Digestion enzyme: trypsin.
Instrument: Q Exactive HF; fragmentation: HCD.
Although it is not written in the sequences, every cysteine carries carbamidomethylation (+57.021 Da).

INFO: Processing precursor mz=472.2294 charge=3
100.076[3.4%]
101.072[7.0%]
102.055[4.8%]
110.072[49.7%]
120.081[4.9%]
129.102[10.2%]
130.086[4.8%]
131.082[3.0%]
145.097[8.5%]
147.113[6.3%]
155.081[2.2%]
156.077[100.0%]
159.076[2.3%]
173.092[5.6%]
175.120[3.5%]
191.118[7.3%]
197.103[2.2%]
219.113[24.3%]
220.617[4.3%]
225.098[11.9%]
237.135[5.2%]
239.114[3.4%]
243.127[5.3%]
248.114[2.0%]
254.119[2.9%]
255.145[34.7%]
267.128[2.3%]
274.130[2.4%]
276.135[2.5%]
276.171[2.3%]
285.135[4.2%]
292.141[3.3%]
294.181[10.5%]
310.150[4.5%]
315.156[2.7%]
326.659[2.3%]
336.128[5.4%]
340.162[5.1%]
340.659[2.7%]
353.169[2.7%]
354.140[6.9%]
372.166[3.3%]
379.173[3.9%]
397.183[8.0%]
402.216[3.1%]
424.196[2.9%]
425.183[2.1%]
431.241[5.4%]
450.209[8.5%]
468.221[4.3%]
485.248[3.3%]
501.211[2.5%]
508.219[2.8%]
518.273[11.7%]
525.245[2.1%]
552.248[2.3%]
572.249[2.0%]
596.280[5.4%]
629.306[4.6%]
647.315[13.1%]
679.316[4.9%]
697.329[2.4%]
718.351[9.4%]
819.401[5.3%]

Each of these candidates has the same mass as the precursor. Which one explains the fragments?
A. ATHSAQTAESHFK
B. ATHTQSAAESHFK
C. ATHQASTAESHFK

Selected: A, ATHSAQTAESHFK. Series b and y, matched ions: 13 for A, 9 for B and 11 for C.

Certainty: confident
Assigned peaks: immonium H 110.072 | y5 647.315 | int(HS) 225.098 | y4 518.273 | y2 294.181 | y1-H2O 129.102 | y6 718.351 | b5-H2O 450.209 | a2 145.097 | b4 397.183 | immonium Q 101.072 | int(ESH) 354.140 | y1 147.113 | b2 173.092 | b6 596.280 | int(ESH-H2O) 336.128 | y3 431.241 | y7 819.401 | b7-H2O++ 340.162 | immonium F 120.081 | b7-H2O 679.316 | immonium E 102.055 | y1-NH3 130.086 | y5-H2O 629.306 | b3 310.150 | b5 468.221 | int(HF) 285.135 | b4-H2O 379.173 | int(TH) 239.114 | b3-H2O 292.141 | int(SHF) 372.166 | int(SA-CO) 131.082 | int(HSAQ) 424.196 | y5-H2O++ 315.156 | int(ESHF) 501.211 | b7 697.329 | b11-H2O++ 552.248 | int(SA) 159.076 | y2-H2O 276.171 | int(HS-CO) 197.103 | b2-H2O 155.081